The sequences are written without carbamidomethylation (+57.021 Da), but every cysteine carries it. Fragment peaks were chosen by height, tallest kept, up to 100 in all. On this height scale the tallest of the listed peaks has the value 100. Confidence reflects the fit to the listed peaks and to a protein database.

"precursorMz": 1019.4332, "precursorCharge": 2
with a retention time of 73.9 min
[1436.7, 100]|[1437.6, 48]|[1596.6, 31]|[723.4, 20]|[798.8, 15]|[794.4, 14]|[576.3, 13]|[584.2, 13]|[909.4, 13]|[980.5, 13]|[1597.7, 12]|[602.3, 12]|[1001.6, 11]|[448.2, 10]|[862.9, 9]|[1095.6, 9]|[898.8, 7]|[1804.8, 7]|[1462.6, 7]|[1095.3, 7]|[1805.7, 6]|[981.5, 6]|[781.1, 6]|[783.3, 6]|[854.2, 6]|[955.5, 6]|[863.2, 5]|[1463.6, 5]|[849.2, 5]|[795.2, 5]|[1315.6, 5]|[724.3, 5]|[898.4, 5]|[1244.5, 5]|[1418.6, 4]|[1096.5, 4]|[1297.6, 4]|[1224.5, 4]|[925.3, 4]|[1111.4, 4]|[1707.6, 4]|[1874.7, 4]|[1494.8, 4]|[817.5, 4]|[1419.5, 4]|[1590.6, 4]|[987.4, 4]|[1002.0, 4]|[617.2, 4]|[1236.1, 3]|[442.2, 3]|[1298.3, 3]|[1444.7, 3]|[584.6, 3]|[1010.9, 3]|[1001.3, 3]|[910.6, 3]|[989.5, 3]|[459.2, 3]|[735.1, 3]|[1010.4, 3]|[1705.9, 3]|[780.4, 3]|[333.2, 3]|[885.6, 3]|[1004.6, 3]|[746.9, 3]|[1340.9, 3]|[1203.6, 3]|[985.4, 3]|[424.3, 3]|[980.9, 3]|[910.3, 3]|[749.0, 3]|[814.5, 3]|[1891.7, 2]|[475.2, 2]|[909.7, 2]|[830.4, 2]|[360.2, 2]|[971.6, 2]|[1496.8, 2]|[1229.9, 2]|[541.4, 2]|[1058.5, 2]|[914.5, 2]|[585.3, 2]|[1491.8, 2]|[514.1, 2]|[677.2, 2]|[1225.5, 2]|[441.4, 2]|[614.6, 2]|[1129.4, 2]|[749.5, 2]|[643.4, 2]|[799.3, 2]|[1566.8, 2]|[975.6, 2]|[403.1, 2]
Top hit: ELAQCPDEDADAFQDVSK [99%]
Mods: only the fixed ones
Molecular formula: C84H128N22O35S
Matched intensity: 67%
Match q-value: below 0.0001
Taxon: Prymnesium parvum
Observed mass: 2036.852 Da
Residues whose order the peaks leave open: E1-L2, P6-D7
What each peak is: 333.2 y3, 448.2 y4, 576.3 y5, 723.4 y6, 794.4 y7, 909.4 y8, 980.5 y9, 1095.6 y10, 1224.5 y11, 1436.7 y13, 1596.6 y14, 798.8 y14^2, 862.9 y15^2, 898.4 y16^2, 442.2 b4, 602.3 b5, 1058.5 b9, 1129.4 b10, 1244.5 b11, 1315.6 b12, 1462.6 b13, 1590.6 b14, 1804.8 b16, 1891.7 b17, 1418.6 y13-H2O, 424.3 b4-H2O, 584.2 b5-H2O, 925.3 b8-H2O, 1111.4 b10-H2O, 1297.6 b12-H2O, 1444.7 b13-H2O, 724.3 y6 isotope, 1096.5 y10 isotope, 1225.5 y11 isotope, 1419.5 y13-H2O isotope, 1437.6 y13 isotope, 1463.6 b13 isotope, 1597.7 y14 isotope, 1805.7 b16 isotope

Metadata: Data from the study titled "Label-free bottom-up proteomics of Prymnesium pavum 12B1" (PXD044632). The sample analysed here came from Prymnesium parvum. The sample: strain: 12B1; material: lyophilized cell pellet; extract: tryptic peptides (urea/SDS lysate). The digestion used trypsin. Instrument: Orbitrap Fusion; fragmentation: CID. Fragment masses are of low resolution, good to about 0.5 m/z.